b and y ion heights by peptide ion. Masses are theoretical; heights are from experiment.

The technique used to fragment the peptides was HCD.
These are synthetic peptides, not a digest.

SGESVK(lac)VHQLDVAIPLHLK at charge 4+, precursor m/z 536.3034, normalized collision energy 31
145.061;18 = b2
147.113;7 = y1
260.197;3 = y2
274.103;13 = b3
304.200;30 = y5^2+
330.664;1 = b6^2+
360.742;2 = y6^2+
361.135;5 = b4
380.198;2 = b7^2+
396.261;1 = y7^2+
397.256;11 = y3
418.210;1 = b11^3+
445.795;2 = y8^2+
460.204;1 = b5
510.340;6 = y4
512.757;1 = b9^2+
569.299;2 = b10^2+
607.393;100 = y5
623.703;1 = y16^3+
626.812;17 = b11^2+
660.320;3 = b6
676.346;3 = b12^2+
692.409;6 = y12^2+
711.865;2 = b13^2+
720.477;7 = y6
741.943;1 = y13^2+
759.388;2 = b7
791.514;3 = y7
842.001;3 = y14^2+
890.582;1 = y8
891.535;1 = y15^2+
896.447;1 = b8
935.051;1 = y16^2+
1005.609;1 = y9
1024.506;1 = b9
1118.693;1 = y10
1137.590;1 = b10
1252.617;5 = b11
1351.685;1 = b12
1383.811;1 = y12
1422.722;1 = b13

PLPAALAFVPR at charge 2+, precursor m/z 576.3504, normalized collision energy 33
175.119;34 = y1
211.144;40 = b2
272.172;10 = y2
471.282;26 = y9^2+
518.309;26 = y4
589.346;56 = y5
702.430;23 = y6
773.467;43 = y7
844.504;32 = y8
941.557;100 = y9

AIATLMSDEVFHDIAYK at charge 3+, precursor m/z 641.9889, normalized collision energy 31
147.113;47 = y1
185.128;100 = b2
256.166;31 = b3
305.166;1 = y5^2+
310.176;26 = y2
357.213;35 = b4
381.213;10 = y3
447.229;4 = y7^2+
494.297;11 = y4
496.764;4 = y8^2+
561.285;2 = y9^2+
601.338;15 = b6
609.324;14 = y5
618.798;2 = y10^2+
662.314;26 = y11^2+
688.370;3 = b7
727.835;34 = y12^2+
746.383;26 = y6
784.377;18 = y13^2+
834.901;6 = y14^2+
870.419;18 = y15^2+
893.452;30 = y7
992.520;5 = y8
1121.563;19 = y9
1236.589;3 = y10
1323.622;19 = y11
1430.662;3 = b13
1454.662;11 = y12
1543.746;1 = b14